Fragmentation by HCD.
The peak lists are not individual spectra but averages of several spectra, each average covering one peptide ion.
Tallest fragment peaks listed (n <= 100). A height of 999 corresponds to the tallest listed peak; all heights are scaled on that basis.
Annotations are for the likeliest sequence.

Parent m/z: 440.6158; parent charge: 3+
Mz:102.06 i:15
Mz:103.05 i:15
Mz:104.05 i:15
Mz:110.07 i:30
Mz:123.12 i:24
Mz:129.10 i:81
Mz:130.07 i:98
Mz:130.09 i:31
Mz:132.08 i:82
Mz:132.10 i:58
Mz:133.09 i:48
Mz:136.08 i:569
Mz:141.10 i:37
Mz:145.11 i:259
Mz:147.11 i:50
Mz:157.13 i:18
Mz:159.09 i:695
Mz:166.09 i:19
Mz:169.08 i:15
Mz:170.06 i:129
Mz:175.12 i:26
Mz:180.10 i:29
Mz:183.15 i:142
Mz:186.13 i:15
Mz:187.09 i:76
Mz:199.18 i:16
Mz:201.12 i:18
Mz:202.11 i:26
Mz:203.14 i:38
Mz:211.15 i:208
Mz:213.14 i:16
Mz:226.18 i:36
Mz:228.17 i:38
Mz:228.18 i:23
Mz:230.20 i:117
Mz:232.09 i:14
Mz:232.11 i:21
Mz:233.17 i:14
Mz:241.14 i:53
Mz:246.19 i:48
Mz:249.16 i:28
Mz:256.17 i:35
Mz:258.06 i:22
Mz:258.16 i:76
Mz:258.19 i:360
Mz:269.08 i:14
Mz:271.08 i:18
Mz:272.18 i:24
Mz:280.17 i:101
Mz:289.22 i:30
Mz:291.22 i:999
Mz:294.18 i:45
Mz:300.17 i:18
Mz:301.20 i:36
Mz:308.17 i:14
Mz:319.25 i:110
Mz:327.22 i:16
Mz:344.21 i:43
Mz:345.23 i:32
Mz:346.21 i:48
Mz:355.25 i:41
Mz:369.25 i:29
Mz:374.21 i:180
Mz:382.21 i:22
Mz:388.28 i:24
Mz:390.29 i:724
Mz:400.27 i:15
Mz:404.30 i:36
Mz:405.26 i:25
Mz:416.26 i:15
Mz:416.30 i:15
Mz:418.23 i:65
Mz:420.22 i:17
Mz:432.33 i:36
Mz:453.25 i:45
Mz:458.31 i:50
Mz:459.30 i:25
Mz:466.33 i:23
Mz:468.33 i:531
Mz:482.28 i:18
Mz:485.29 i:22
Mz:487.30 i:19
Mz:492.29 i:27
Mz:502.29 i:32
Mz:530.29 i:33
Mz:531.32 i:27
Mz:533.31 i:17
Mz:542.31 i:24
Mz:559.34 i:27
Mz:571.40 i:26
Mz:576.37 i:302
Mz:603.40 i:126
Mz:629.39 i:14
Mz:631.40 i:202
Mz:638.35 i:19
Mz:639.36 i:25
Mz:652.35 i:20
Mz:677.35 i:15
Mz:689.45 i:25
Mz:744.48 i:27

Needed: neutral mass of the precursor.
1318.826 Da; that is (m/z − 1.00728) times 3.

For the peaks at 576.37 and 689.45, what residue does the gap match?
The residue mass of leucine or isoleucine (L/I) is 113.08, which matches the gap of 113.08.

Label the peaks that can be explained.
291.22 y(1) +K[iTRAQ4plex], 390.29 y(2) +V, 576.37 y(3) +W, 689.45 y(4) +I, 345.23 y(4) 2+, 258.19 b(1) +[iTRAQ4plex]-I, 355.25 b(2) +P, 468.33 b(3) +I, 631.40 b(4) +Y, 744.48 b(5) +I, 559.34 y(3)-NH3, 280.17 y(3)-NH3 2+, 230.20 a(1), 603.40 a(4), 183.15 internal PI-CO, 211.15 internal PI, 272.18 internal IW-CO, 300.17 internal IW, 374.21 internal PIY, 487.30 internal PIYI, 136.08 Y immonium, 159.09 W immonium, 145.11 intact tag

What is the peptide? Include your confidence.
[iTRAQ4plex]-IPIYIWVK[iTRAQ4plex] (0.99)

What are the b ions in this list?
b1, b2, b3, b4 and b5.

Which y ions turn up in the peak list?
y1, y2, y3 and y4.